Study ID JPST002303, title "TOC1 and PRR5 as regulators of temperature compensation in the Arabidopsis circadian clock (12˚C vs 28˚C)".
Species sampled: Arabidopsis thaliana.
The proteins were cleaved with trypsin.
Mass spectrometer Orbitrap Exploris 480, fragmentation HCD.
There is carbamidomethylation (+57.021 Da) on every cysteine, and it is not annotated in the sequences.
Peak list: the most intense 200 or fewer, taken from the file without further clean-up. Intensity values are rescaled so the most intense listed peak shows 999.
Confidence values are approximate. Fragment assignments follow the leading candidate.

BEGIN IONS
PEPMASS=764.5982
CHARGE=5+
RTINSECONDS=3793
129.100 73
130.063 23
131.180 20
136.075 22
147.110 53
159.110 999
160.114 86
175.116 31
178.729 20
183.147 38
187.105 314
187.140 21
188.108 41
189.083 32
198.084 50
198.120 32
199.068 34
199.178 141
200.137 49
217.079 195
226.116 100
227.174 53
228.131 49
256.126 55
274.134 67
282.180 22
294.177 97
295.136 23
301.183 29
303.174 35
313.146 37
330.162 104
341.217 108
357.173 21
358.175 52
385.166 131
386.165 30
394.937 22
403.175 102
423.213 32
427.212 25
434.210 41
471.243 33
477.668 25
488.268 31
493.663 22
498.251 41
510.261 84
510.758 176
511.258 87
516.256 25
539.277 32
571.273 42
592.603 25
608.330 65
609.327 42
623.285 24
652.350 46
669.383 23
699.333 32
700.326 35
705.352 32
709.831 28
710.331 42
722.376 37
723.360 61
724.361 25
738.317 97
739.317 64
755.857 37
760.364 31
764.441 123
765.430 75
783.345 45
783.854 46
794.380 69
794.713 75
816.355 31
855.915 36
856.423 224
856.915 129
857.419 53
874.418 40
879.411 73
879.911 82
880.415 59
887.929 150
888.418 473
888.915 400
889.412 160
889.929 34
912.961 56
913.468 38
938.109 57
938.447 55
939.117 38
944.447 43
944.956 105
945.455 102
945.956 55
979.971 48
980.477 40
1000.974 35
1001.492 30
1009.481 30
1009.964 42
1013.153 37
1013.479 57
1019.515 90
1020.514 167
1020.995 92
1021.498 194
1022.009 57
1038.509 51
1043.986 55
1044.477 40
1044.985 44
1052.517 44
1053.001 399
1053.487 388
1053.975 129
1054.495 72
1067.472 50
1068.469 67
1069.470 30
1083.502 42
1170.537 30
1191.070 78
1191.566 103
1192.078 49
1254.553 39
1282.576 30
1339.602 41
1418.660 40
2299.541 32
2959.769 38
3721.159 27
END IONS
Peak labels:
y1 +R	175.116
y2 +Q	303.174
y3 +M	434.210
y4 +H	571.273
y5 +Q	699.333
y8 +QQQ	1083.502
y10 +QQ	1339.602
y15^2+	979.971
y19^2+	1191.070
y19^3+	794.380
y24^3+	938.109
y26^3+ +PQ	1013.153
b2 +LL	227.174
b3 +N	341.217
b7	669.383
b7-17	652.350
a2	199.178
y19^3+ isotope	794.713
y24^3+ isotope	938.447
y15^2+ isotope	980.477
y26^3+ isotope	1013.479
y19^2+ isotope	1191.566
y19^2+ 2nd isotope	1192.078
Top candidate: LLNLGSALPQSSGSLPTSHHQQLLQQQQQQHMQR
Confidence: 0.90
PTMs: none
Chemical formula: C161H264N54O52S
Precursor mass error: +4.0 ppm
Cleavages seen: 14 of 33
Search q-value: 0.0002